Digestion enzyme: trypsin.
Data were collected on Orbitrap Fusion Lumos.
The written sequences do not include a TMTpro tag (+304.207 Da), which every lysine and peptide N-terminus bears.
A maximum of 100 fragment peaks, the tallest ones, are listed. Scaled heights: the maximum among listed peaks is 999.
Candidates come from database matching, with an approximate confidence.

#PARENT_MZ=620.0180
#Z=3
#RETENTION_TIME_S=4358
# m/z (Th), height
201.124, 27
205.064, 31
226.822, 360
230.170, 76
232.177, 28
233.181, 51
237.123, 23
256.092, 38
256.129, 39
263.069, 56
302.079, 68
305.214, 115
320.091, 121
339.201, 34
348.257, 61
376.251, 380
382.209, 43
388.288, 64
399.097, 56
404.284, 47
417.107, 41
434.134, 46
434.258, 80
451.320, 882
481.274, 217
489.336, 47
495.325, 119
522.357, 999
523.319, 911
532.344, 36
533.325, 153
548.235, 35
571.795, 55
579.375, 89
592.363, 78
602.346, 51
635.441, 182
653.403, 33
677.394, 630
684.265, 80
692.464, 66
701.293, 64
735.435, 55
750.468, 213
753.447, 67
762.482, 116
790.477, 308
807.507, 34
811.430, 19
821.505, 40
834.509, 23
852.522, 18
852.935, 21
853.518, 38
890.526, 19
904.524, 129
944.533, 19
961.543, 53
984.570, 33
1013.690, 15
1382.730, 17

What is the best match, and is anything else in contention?
AFPGLNGM[Oxidation]DLAK
Estimated confidence: 0.99

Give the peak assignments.
522.357 is y2, 523.319 is b2, 451.320 is y1, 677.394 is b4, 376.251 is b1, 790.477 is b5, 750.468 is y4, 635.441 is y3, 904.524 is b6, 320.091 is int(GM[Oxidation]D), 495.325 is a2, 762.482 is a5, 305.214 is intact tag, 348.257 is a1, 263.069 is int(M[Oxidation]D), 961.543 is b7, 434.134 is int(NGM[Oxidation]D), 382.209 is int(PGLN), 205.064 is int(GM[Oxidation]), 890.526 is y6-CH4SO

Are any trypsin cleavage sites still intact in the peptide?
Zero.

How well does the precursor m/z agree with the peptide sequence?
The error is +0.3 ppm relative to the theoretical m/z of 620.0178.

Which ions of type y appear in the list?
y1, y2, y3 and y4.